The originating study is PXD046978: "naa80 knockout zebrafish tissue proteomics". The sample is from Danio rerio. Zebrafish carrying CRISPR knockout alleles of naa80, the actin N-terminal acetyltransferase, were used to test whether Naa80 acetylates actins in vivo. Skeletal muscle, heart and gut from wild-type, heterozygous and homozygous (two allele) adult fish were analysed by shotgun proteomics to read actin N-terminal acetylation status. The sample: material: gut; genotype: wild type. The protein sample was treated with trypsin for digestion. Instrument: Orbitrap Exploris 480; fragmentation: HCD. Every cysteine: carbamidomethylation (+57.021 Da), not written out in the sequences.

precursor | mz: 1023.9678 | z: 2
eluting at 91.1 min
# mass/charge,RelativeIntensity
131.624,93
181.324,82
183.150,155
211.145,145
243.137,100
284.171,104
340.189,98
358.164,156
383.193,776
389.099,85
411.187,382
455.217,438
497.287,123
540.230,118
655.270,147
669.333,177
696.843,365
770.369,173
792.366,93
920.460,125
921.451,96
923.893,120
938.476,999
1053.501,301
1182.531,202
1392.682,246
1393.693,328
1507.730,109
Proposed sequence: [Gln->pyro-Glu]-QADIEDPLEDPATGDNVHK
Match confidence: high
Other possibilities: none
Modified residues: cyclisation to pyroglutamate on the N-terminus; Error: +1.6 ppm; Share of listed intensity explained: 93%; Bond coverage: 10 of 18; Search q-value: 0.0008; Protein: V-type proton ATPase subunit a (atp6v0a1a, A0A8M2BB25); Residues: 199-217; Taxon: Danio rerio; Order not fixed by the main ion series: Q1-I4, P7-L8, P11-A12, G14-D15, N16-V17, H18-K19
Interpreted peaks: 183.150 is PL-CO internal, 211.145 is PL internal, 243.137 is IE internal, 284.171 is y2, 340.189 is PLE internal, 358.164 is DIE internal, 383.193 is a4, 411.187 is b4, 455.217 is IEDP internal, 497.287 is y4, 540.230 is b5, 655.270 is b6, 669.333 is y6, 696.843 is y13++, 770.369 is y7, 920.460 is y9-H2O, 921.451 is y9-NH3, 938.476 is y9, 1053.501 is y10, 1182.531 is y11, 1392.682 is y13, 1393.693 is y13 iso1, 1507.730 is y14